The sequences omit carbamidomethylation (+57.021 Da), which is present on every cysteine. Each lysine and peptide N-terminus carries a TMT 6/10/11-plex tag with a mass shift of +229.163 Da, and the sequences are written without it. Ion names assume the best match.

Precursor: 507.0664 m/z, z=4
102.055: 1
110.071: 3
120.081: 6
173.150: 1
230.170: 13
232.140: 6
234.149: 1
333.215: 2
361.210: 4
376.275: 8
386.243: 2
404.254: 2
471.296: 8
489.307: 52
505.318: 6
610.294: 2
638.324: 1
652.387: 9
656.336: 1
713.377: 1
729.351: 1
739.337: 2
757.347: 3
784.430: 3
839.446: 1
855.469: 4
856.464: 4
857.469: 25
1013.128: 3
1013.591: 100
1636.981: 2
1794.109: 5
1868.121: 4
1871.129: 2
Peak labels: {"232.140": "y2", "1794.109": "b9", "1013.128": "precursor^2+", "102.055": "imm. E", "110.071": "imm. H", "230.170": "tag ion"}
What it could be:
1) KLLEHKEIDGR | 60%

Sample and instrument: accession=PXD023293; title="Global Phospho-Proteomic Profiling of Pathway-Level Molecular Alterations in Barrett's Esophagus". The sample derives from Homo sapiens. Sample details: material: esophageal biopsy; multiplexed: Barrett's esophagus, paired adjacent normal and non-Barrett's control biopsies. Digestion enzyme: trypsin. Measured on Q Exactive HF-X. The software merged each recognised isotope cluster into one peak at charge 1.